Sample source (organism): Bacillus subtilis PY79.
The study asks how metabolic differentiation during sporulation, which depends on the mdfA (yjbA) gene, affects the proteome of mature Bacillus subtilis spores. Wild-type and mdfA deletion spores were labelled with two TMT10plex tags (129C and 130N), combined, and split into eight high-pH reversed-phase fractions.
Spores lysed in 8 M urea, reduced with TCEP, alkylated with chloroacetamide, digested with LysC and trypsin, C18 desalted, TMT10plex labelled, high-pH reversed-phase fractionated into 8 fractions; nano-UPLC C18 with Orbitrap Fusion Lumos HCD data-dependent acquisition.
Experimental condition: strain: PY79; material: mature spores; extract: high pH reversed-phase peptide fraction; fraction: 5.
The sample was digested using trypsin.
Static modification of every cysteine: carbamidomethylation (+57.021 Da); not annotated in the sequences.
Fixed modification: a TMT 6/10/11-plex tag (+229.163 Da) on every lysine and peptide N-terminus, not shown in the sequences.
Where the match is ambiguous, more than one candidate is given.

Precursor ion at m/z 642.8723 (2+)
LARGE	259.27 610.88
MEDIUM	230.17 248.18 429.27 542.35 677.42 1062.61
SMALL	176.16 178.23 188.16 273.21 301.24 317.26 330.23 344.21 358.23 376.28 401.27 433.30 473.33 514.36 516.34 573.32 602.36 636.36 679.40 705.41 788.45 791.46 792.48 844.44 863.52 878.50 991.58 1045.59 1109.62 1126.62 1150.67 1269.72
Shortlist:
#1 QALYM[Oxidation]GK [0.99]
PTMs: oxidation on M5; Elemental formula: C52[13C]8H99N11[15N]2O15S; Calculated mass: 1283.7313 Da; Error: -1.0 ppm; Intensity explained: 45%; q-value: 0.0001; Source protein: 6-phosphogluconate dehydrogenase, NAD(+)-dependent, decarboxylating (gntZ, P12013); Organism: Bacillus subtilis; Neutral mass: 1283.730 Da; Residues whose order the peaks leave open: none
What each peak is:
230.17: cleaved tag
330.23: a1
358.23: b1
376.28: y1
401.27: a2
429.27: b2
433.30: y2
514.36: a3
516.34: y3-CH4SO
542.35: b3
610.88: precursor-CH4SO(2+)
677.42: a4
679.40: y4-CH4SO
705.41: b4
788.45: b5-CH4SO
792.48: y5-CH4SO
863.52: y6-CH4SO